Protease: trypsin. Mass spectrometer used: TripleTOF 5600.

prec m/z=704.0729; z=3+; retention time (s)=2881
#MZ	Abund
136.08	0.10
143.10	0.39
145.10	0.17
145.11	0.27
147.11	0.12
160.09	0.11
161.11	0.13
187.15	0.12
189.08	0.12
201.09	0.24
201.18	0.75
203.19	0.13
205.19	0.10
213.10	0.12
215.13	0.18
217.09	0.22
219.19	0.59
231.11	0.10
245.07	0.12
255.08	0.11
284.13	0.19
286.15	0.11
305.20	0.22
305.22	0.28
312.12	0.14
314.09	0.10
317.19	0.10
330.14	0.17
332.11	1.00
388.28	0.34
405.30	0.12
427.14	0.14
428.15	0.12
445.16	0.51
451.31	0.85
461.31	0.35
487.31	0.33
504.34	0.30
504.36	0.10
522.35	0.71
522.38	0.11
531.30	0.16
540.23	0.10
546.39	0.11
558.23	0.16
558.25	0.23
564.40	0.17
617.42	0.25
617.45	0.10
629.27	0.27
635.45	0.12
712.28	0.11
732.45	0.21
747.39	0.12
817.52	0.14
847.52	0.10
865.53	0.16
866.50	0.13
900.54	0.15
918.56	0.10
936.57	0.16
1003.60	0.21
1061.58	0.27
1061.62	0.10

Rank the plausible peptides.
[Acetyl]-ASEDIAK[iTRAQ8plex]LAETLAK[iTRAQ8plex] - very high

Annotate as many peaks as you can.
| m/z | ion |
|---|---|
| 201.09 | b2 |
| 312.12 | b3-H2O |
| 330.14 | b3 |
| 332.11 | int. SED |
| 427.14 | b4-H2O |
| 445.16 | b4 |
| 451.31 | y1 |
| 522.35 | y2 |
| 531.30 | b7^2+ |
| 540.23 | b5-H2O |
| 558.25 | b5 |
| 617.42 | y3-H2O |
| 629.27 | b6 |
| 732.45 | int. DIAK[iTRAQ8plex] |
| 847.52 | y5-H2O |
| 865.53 | y5 |
| 918.56 | y6-H2O |
| 936.57 | y6 |
| 1061.58 | b7 |

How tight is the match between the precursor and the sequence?
By calculation the m/z is 704.0787, which means an error of -8.2 ppm.

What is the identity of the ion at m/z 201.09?
The peak at m/z 201.09 is b2: the first 2 residues (AS), charge 1+.

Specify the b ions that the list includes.
b2, b3, b4, b5, b6 and b7.

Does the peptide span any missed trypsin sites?
Yes, 1; the enzyme did not cut after K7.